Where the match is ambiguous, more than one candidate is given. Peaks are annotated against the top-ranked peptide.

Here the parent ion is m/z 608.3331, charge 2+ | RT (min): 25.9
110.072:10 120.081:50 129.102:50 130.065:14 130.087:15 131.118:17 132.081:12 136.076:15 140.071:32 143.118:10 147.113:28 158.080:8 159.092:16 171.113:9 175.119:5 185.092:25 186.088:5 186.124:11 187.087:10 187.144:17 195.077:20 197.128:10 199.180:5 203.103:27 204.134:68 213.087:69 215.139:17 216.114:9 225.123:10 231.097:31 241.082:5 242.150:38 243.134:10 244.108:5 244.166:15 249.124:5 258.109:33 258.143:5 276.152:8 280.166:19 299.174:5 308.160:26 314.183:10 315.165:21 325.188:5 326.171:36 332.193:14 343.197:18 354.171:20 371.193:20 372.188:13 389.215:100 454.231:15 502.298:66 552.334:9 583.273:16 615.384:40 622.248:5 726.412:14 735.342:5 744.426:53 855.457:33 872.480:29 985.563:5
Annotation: 147.113 y1, 204.134 y2, 332.193 y3, 389.215 y4, 502.298 y5, 615.384 y6, 744.426 y7, 872.480 y8, 985.563 y9, 231.097 b2, 129.102 y1-H2O, 130.087 y1-NH3, 186.124 y2-H2O, 314.183 y3-H2O, 315.165 y3-NH3, 372.188 y4-NH3, 726.412 y7-H2O, 855.457 y8-NH3, 213.087 b2-H2O, 326.171 b3-H2O, 454.231 b4-H2O, 583.273 b5-H2O, 203.103 a2, 143.118 int(LG-CO), 171.113 int(LG), 186.088 int(GQ), 187.144 int(TL-CO), 197.128 int(TL-H2O), 215.139 int(TL), 225.123 int(EI-H2O), 242.150 int(LQ), 243.134 int(EI), 258.109 int(QE), 299.174 int(LGQ), 325.188 int(TLQ-H2O), 343.197 int(TLQ), 371.193 int(LQE)
Proposed sequence: ETLQEILGQGK
Estimated probability: 99%
Close rivals: nothing close
Mods: none; Molecular formula: C52H90N14O19; Monoisotopic mass: 1214.6507 Da; Precursor error: +0.8 ppm; Explained intensity: 72%; Observed mass: 1214.652 Da

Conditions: Proteolysis: trypsin. What were the spectra measured on? Q Exactive.